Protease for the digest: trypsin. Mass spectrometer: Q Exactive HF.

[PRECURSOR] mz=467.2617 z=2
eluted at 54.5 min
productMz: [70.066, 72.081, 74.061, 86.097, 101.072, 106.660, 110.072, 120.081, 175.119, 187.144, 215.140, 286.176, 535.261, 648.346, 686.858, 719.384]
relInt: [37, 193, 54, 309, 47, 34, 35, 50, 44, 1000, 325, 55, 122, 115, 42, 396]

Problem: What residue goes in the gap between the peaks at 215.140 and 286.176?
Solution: gap=71.036; residue=alanine (A); residue mass=71.037

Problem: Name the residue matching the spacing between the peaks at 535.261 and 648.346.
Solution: Measured gap 113.085 versus residue mass 113.084: a match to leucine or isoleucine (L/I).

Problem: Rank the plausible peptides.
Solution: TLALSWSR
Confidence: almost certain, 99%

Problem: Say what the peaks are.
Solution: 175.12 y1, 535.26 y4, 648.35 y5, 719.38 y6, 215.14 b2, 286.18 b3, 74.06 a1, 187.14 a2, 86.10 L/I immonium

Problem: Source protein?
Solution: ATP-dependent helicase (NMQ05_11645, A0ACD4B2I9, Microbacterium maritypicum), residues 526 to 533; the same sequence is also encoded elsewhere (other genes: 2).

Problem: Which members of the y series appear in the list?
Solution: y1, y4, y5 and y6.